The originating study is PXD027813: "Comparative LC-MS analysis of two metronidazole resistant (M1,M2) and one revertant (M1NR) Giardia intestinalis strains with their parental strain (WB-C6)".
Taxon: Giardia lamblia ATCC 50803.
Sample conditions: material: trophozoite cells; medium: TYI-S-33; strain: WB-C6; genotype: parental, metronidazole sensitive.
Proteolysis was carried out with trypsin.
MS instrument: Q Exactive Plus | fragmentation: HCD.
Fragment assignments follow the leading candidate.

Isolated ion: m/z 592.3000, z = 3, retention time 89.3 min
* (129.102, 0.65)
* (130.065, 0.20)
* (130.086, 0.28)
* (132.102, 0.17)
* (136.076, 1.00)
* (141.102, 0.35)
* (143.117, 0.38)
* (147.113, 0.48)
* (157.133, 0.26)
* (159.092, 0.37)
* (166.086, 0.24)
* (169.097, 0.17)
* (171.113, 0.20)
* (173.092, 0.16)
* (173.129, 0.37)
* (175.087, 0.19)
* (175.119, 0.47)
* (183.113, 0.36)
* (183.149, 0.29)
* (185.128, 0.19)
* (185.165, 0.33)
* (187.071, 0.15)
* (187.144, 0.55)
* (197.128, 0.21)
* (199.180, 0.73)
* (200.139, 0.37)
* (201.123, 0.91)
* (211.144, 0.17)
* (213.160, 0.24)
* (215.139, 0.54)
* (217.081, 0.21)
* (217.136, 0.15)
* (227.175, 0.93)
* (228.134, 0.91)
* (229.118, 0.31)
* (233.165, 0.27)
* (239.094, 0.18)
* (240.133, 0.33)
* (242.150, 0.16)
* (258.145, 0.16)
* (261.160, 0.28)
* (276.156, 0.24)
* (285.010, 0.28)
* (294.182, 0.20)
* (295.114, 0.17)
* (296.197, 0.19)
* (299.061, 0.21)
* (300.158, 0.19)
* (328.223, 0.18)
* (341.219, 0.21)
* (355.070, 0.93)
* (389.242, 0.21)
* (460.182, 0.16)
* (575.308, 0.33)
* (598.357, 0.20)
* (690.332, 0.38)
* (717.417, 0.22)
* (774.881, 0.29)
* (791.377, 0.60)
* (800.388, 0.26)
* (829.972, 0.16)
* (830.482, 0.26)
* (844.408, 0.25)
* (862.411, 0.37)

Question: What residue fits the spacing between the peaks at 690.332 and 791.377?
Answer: The step is 101.045; threonine (T) has residue mass 101.048 and matches it.

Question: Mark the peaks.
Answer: 129.102: y1-H2O; 130.086: y1-NH3; 147.113: y1; 159.092: W immonium; 200.139: a2; 228.134: b2; 258.145: y2-H2O; 276.156: y2; 300.158: int(DLA); 341.219: b3; 389.242: y3; 460.182: int(WASD); 575.308: y5; 690.332: y6; 791.377: y7; 800.388: b7; 844.408: y8-H2O; 862.411: y8

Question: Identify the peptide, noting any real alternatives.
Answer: LNIWASDLATDADIEK (0.99)